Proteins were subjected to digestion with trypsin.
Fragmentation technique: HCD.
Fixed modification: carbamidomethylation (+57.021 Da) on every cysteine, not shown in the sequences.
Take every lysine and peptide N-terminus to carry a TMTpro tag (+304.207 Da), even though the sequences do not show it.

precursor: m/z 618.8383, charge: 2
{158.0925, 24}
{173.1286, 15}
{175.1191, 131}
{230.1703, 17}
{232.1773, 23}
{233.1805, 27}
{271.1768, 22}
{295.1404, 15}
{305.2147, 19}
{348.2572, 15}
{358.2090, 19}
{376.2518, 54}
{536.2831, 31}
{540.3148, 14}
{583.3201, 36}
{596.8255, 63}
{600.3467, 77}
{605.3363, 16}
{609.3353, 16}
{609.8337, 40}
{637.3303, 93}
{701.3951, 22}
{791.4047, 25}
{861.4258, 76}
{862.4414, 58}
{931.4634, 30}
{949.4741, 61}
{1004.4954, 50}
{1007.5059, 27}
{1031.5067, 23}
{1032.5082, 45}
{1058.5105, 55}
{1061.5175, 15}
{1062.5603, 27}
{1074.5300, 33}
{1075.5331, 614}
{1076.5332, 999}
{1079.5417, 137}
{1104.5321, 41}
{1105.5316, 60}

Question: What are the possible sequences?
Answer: ACTPGASLR (prob. 0.99)

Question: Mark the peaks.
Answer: 158.09 -> y1-NH3+, 175.12 -> y1+, 271.18 -> y2-NH3+, 305.21 -> cleaved tag, 348.26 -> a1+, 358.21 -> y3-NH3+, 376.25 -> b1+, 536.28 -> b2+, 583.32 -> y6-NH3+, 600.35 -> y6+, 609.34 -> a3+, 609.83 -> p-H2O++, 637.33 -> b3+, 701.40 -> y7+, 791.40 -> b5+, 861.43 -> y8+, 862.44 -> b6+, 931.46 -> b7-H2O+, 949.47 -> b7+, 1062.56 -> b8+

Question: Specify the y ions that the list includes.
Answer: y1, y6, y7 and y8.

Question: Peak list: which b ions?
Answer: b1, b2, b3, b5, b6, b7 and b8.